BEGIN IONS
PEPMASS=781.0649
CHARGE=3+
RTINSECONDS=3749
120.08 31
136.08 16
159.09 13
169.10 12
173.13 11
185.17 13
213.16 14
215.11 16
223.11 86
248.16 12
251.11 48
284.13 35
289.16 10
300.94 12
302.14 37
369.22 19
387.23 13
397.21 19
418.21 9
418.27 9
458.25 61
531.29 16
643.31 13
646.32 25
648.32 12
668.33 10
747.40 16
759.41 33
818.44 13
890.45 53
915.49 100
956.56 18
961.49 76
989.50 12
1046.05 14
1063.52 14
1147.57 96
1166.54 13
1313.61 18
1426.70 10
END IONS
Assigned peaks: 248.16 is y2 | 418.27 is y4 | 648.32 is y6 | 747.40 is y7 | 818.44 is y8 | 915.49 is y9 | 458.25 is y9^2 | 989.50 is y17^2 | 1046.05 is y18^2 | 251.11 is b2 | 1166.54 is b9 | 1313.61 is b10 | 1426.70 is b11 | 223.11 is a2 | 169.10 is internal-PA | 120.08 is immonium F | 136.08 is immonium Y
Candidate: SYLNFFEHQFLPAVDDAVTK - very strong, 99%
Modifications: none
Formula: C110H157N25O32
Precursor error: +12.9 ppm
Cleavages seen: 10 of 19
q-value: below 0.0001
Protein: Diadenylate cyclase (cdaA, A0AB35FY01)
Neutral mass: 2340.173 Da
Stretches of unproven order: S1-Y2, N4-Q9, A17-V18, T19-K20
Looks chimeric with: VDSIWAMIDIENR (2+, m/z 781.40): 215.11 is b2 | 289.16 is y2 | 302.14 is b3 | 418.21 is y3 | 531.29 is y4 | 646.32 is y5 | 759.41 is y6 | 890.45 is y7 | 961.49 is y8 | 1147.57 is y9

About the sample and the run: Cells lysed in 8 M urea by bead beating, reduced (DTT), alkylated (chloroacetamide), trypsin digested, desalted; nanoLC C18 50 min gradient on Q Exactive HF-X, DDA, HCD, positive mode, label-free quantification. Sample conditions: material: bacterial cells; medium: meat simulation medium; time: exponential growth phase. Digestion protease: trypsin. The peptide ions were fragmented by HCD; the mass spectrometer was Q Exactive HF-X.